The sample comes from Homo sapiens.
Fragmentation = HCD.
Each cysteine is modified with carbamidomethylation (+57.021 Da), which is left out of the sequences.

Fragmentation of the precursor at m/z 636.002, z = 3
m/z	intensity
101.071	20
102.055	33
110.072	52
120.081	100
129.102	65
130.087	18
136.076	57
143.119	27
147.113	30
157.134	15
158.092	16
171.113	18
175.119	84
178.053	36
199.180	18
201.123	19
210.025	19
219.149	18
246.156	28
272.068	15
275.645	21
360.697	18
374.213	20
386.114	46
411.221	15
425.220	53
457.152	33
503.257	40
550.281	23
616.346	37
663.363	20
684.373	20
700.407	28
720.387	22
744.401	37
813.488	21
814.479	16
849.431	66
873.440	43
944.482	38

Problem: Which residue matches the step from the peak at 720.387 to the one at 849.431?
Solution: Observed 129.044, residue mass 129.043, matched to glutamate (E).

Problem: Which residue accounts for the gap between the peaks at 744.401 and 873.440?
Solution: Peak-to-peak difference 129.039; matches glutamate (E), residue mass 129.043.

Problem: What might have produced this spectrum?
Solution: RHGQALGELAEQLEQAR (very strong)

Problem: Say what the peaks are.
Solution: y1 = 175.119 | b8 = 849.431 | b8^2 = 425.220 | imm H = 110.072 | y7 = 873.440 | y4 = 503.257 | y8 = 944.482 | y5 = 616.346 | y6 = 744.401 | imm E = 102.055 | y2 = 246.156 | internal LG-CO = 143.119 | b5 = 550.281 | b7 = 720.387 | b5^2 = 275.645 | imm Q = 101.071 | y3 = 374.213 | b6 = 663.363 | b7^2 = 360.697 | internal LG = 171.113 | y1-NH3 = 158.092

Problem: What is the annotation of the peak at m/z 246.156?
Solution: Ion y2 is the peak at m/z 246.156: the last 2 residues (AR), charge 1+.

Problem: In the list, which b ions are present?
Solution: b5, b6, b7 and b8.

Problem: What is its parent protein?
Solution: Myosin-14 (MYH14, Q7Z406), residues 1217 to 1233.